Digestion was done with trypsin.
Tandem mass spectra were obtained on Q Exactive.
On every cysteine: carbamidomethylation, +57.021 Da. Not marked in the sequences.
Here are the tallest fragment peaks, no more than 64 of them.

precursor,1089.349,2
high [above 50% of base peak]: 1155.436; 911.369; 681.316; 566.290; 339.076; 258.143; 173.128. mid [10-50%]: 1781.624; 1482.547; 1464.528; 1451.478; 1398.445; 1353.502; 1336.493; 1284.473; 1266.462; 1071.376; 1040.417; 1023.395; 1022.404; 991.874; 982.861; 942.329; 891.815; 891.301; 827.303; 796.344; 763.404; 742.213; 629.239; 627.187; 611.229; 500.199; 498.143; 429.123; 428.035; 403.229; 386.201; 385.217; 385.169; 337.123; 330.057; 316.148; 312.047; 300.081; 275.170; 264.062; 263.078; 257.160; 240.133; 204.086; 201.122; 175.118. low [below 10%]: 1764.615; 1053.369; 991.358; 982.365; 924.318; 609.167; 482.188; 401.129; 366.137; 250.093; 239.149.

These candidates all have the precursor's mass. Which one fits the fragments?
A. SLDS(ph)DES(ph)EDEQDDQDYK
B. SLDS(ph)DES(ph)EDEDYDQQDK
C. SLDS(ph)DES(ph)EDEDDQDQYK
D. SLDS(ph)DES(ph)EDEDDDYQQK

D fits best. Ion matches (b and y): 7 for A, 8 for B, 9 for C and 12 for D.

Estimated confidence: 99%
Explained peaks:
mz,ion
275.170,y2
403.229,y3
566.290,y4
681.316,y5
796.344,y6
911.369,y7
1040.417,y8
1155.436,y9
1284.473,y10
1451.478,y11
201.122,b2
316.148,b3
257.160,y2-H2O
258.143,y2-NH3
385.217,y3-H2O
386.201,y3-NH3
1022.404,y8-H2O
1266.462,y10-H2O
1353.502,y11-H3PO4
1482.547,y12-H3PO4
385.169,b4-H3PO4
500.199,b5-H3PO4
629.239,b6-H3PO4
173.128,a2